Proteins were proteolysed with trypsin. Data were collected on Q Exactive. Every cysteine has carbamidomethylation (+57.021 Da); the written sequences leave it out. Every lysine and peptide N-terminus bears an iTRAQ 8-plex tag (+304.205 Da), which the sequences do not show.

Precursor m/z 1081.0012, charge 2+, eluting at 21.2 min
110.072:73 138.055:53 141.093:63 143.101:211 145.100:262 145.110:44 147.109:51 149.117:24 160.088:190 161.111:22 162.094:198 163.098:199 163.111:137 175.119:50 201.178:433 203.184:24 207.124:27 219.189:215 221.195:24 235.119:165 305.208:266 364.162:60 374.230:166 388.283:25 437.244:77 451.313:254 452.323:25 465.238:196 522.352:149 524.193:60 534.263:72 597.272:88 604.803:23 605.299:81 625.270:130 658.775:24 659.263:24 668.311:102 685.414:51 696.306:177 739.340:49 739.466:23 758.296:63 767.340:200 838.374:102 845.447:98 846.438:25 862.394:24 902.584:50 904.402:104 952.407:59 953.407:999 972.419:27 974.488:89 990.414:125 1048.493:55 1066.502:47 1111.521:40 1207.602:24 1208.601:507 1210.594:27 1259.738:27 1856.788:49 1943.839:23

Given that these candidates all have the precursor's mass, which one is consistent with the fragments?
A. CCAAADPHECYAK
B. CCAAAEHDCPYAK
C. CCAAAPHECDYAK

Select A (CCAAADPHECYAK). Counting the matched b and y ions gives 14 for A, 8 for B and 8 for C.

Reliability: 99%
Matched peaks: 110.072 H immonium, 207.124 internal PH-CO, 235.119 internal PH, 305.208 whole tag, 437.244 a1, 451.313 y1, 465.238 b1, 522.352 y2, 597.272 a2, 604.803 y7(2+), 625.270 b2, 658.775 b9(2+), 668.311 a3, 685.414 y3, 696.306 b3, 767.340 b4, 838.374 b5, 845.447 y4, 953.407 b6, 974.488 y5, 1111.521 y6, 1208.601 y7